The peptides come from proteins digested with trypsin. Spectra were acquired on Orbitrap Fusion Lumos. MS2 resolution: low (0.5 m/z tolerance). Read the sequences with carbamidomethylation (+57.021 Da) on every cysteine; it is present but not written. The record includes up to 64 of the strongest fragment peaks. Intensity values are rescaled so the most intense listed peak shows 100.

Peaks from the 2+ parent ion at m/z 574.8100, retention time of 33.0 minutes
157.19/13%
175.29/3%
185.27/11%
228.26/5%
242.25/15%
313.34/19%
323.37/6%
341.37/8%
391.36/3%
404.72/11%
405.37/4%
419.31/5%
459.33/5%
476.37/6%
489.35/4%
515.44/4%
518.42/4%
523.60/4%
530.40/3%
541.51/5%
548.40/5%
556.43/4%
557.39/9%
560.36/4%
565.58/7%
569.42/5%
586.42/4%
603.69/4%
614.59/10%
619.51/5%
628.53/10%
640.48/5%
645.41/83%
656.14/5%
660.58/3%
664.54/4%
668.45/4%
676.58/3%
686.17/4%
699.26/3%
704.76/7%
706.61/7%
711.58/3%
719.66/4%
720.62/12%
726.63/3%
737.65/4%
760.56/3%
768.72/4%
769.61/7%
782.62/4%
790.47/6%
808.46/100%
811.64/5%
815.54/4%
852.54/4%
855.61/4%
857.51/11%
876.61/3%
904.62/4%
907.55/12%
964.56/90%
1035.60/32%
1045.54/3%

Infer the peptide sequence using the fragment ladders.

Precursor neutral mass is 1147.605 Da (m/z 574.8100, charge state 2+).

Reading the y ions from the C-terminus, with water plus a proton (19.018) as the start:
y1 175.29: +156.27 = R
y3 419.31: +244.02 = maybe D + E, or F + P, or L/I + M, or M(+15.99) + P; order not shown
y4 548.40: +129.09 = E
y5 645.41: +97.01 = P
y6 808.46: +163.05 = Y
y7 907.55: +99.09 = V
y8 964.56: +57.01 = G
y9 1035.60: +71.04 = A
Whole peptide (MH+) minus the last y ion: 113.01 = L/I

Start at 1.007 (a proton) and follow the b series from the N-terminus:
b2 185.27: +184.26 = maybe A + L/I, or P + S; order not shown
b3 242.25: +56.98 = G
b4 341.37: +99.12 = V

The steps fix LAGVYPE[244.02 Da]R, where a mass stands for residues that they leave open. L is written for L/I.

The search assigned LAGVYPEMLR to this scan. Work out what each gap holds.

ML weighs 244.125, for the gap of 244.02.
The whole peptide comes to 1147.606 Da, against 1147.605 measured.

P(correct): 99%
Peaks accounted for: a2 or y1-H2O at 157.19; y1 at 175.29; b2 at 185.27; b3 at 242.25; a4 at 313.34; b4 at 341.37; y6++ at 404.72; y3 at 419.31; a5 at 476.37; y4-H2O at 530.40; y4 at 548.40; y5 at 645.41; y6-H2O at 790.47; y6 at 808.46; y7 at 907.55; y8 at 964.56; y9 at 1035.60